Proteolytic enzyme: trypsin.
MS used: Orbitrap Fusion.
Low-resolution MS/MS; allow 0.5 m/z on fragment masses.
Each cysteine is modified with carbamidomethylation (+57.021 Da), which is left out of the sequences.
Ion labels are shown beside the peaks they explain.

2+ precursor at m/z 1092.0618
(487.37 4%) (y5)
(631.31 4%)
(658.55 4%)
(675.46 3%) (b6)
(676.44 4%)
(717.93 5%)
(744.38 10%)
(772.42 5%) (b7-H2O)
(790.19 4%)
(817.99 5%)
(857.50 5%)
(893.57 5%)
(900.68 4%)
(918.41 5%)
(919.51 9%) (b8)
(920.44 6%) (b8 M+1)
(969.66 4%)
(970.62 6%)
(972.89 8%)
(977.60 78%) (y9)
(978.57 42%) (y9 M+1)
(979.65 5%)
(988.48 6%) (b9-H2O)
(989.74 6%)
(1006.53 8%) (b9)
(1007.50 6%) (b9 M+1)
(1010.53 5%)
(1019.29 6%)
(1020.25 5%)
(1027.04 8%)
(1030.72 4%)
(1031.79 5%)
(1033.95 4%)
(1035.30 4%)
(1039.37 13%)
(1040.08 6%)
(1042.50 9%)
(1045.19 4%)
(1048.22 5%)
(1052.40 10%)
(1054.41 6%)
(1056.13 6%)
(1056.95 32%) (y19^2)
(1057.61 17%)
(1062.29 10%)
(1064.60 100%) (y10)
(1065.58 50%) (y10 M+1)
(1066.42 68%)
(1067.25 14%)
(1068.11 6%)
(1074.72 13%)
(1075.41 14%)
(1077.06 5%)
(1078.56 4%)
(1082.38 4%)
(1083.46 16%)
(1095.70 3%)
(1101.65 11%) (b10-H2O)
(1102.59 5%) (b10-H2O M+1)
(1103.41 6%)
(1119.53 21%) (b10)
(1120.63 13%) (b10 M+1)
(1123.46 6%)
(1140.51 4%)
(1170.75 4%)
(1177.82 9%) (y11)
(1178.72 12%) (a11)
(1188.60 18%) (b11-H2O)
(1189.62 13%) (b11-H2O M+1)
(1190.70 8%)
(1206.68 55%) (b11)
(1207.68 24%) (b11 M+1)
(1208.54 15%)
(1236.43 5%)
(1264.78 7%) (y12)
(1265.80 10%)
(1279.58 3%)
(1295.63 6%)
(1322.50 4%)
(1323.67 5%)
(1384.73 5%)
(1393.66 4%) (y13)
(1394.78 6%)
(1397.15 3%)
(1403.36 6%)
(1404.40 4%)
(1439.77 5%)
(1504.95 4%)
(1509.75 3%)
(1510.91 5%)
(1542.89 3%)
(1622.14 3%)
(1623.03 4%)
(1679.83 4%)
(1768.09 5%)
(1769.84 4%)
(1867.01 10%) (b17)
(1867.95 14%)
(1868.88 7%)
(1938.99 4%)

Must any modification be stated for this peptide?
Negative.

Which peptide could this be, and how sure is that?
1) ADYVILDESLSPETYAVAVK: high

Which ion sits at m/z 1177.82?
m/z 1177.82: y11, the last 11 residues (LSPETYAVAVK), charge 1+.

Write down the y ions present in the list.
y5, y9, y10, y11, y12, y13 and y19.

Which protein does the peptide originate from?
Amino acid ABC transporter substrate-binding protein (B2M23_01920, A0AAC9QRM3), residues 212 to 231; it is shared, with other genes numbering 1.